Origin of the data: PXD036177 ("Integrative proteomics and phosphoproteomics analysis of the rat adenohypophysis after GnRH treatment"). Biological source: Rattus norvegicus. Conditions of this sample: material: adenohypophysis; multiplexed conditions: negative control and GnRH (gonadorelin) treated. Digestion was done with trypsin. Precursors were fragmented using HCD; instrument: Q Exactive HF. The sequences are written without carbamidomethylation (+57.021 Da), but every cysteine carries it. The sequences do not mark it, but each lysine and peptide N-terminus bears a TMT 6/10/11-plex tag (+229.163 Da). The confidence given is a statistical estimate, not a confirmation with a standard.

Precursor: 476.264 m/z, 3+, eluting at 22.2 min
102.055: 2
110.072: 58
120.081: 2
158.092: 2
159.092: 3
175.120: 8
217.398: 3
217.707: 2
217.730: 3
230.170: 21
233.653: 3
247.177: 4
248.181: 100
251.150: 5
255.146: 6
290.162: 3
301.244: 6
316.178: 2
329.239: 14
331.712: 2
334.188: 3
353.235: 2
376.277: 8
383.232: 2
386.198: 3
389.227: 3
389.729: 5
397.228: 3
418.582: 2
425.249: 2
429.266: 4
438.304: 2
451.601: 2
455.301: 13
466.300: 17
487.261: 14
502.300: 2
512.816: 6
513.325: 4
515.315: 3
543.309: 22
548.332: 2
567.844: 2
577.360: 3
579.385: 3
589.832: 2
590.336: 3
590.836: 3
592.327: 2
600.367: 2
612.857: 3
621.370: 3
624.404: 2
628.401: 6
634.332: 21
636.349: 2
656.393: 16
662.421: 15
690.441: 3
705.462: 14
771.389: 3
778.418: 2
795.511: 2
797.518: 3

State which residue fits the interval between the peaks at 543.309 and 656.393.
The difference is 113.084, which corresponds to leucine or isoleucine (L/I), residue mass 113.084.

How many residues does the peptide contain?
The peptide is 12 residues long.

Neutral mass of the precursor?
1425.770 Da = 3 × (m/z − 1.00728).

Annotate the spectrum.
175.120 is y(1) | 487.261 is y(5) | 634.332 is y(6) | 771.389 is y(7) | 386.198 is y(7) 2+ | 429.266 is b(3) | 543.309 is b(4) | 656.393 is b(5) | 397.228 is b(6) 2+ | 158.092 is y(1)-NH3 | 255.146 is y(2)-NH3 | 515.315 is a(4) | 628.401 is a(5) | 110.072 is immonium H | 120.081 is immonium F | 230.170 is intact tag

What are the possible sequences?
1) AAGNLHFGASPR, probability 0.99